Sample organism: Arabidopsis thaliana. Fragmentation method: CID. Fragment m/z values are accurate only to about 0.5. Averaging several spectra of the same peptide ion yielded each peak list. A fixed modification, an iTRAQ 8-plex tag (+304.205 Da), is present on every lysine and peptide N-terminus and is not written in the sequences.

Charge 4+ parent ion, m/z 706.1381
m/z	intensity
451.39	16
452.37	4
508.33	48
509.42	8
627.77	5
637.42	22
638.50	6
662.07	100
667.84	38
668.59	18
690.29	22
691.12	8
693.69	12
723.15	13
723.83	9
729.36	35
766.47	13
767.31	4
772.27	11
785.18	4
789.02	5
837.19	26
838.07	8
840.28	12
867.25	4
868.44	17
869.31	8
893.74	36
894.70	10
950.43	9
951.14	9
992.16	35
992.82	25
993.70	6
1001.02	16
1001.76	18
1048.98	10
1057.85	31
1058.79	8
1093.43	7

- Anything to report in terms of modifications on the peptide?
  No, nothing to report.

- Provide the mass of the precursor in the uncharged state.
  Mass (neutral) 2820.523 Da, computed as (m/z − 1.00728) × 4.

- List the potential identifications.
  {"FNEQAEQIHSAIINTIAEGK": "99%"}

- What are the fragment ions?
  451.39 y1 | 508.33 y2 | 637.42 y3 | 667.84 y10^2 | 837.19 b12^2 | 893.74 b13^2 | 950.43 b14^2 | 1001.02 b15^2 | 1057.85 b16^2 | 1093.43 b17^2 | 992.16 b15-H2O^2 | 509.42 y2 M+1 | 638.50 y3 M+1

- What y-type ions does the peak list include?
  y1, y2, y3 and y10.

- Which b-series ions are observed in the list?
  b12, b13, b14, b15, b16 and b17.

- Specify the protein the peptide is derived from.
  Isocitrate dehydrogenase [NAD] catalytic subunit 5, mitochondrial (IDH5, Q945K7), residues 332 to 351.

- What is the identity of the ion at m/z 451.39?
  The peak at m/z 451.39 comes from y1, that is, the last residue (K), charge 1+.